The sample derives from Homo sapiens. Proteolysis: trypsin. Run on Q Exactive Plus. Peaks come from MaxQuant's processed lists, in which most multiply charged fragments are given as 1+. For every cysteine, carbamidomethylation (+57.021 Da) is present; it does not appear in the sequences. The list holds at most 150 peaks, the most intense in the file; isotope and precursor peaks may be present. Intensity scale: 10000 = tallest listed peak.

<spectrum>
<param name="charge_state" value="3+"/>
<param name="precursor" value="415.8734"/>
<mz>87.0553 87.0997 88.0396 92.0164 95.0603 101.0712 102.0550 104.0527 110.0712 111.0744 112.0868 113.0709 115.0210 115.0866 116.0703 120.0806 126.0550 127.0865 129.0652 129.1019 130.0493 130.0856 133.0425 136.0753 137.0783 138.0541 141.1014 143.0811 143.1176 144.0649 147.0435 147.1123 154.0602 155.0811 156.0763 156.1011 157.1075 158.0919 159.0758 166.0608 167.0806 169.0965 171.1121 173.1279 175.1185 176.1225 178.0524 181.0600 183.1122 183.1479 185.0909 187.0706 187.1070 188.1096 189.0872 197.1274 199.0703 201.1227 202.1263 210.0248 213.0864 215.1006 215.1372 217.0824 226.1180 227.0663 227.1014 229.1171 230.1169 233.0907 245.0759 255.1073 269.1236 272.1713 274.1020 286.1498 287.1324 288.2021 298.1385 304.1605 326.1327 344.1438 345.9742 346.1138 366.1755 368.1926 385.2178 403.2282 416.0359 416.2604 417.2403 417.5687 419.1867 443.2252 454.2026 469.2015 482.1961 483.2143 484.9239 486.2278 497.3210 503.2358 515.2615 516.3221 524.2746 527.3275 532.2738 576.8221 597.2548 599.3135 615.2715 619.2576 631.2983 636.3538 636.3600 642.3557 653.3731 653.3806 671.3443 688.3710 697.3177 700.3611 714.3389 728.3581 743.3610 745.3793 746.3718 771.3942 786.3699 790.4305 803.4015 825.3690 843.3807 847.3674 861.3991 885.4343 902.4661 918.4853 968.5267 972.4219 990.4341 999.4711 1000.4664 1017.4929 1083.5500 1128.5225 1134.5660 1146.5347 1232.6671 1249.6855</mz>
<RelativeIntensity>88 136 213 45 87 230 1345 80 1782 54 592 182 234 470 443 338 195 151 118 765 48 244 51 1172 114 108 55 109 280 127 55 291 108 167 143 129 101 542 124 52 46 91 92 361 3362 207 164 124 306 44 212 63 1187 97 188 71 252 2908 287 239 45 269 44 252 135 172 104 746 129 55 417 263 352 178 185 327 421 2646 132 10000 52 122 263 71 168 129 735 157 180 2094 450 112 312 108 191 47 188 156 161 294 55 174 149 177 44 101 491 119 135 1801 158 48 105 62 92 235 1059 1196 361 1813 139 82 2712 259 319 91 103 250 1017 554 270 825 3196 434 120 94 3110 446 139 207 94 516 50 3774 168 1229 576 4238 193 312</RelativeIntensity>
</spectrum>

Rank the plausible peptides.
VEDVDRLDQ[Deamidated]R
ID confidence: 0.99
Close rivals: none in contention

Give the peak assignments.
imm(D): 88.0396
imm(E): 102.0550
imm(R-NH3): 112.0868
y1-H2O: 157.1075
y1-NH3: 158.0919
y1: 175.1185
y1 isotope: 176.1225
internal DV-CO: 187.1070
internal DV-CO isotope: 188.1096
a2: 201.1227
a2 isotope: 202.1263
internal DV: 215.1006
internal ED-CO: 217.0824
internal ED-H2O: 227.0663
b2: 229.1171
internal ED: 245.0759
y2-H2O: 286.1498
y2-NH3: 287.1324
y2: 304.1605
b3-H2O: 326.1327
b3: 344.1438
internal DRL: 385.2178
y3: 419.1867
y7-NH3++: 443.2252
internal DVDR: 486.2278
y4: 532.2738
y5-NH3: 671.3443
y5: 688.3710
b6-NH3: 697.3177
b6: 714.3389
y6-NH3: 786.3699
y6: 803.4015
y7-NH3: 885.4343
y7: 902.4661
y8: 1017.4929
y9-H2O: 1128.5225
y9: 1146.5347

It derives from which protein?
Glycogen phosphorylase, muscle form (PYGM, P00489, Oryctolagus cuniculus), residues 716 to 725.

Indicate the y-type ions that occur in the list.
y1, y2, y3, y4, y5, y6, y7, y8 and y9.

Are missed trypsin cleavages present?
It contains 1, located after R6.

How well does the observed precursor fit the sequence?
From the calculated m/z, 415.8738, an error of -1.1 ppm follows.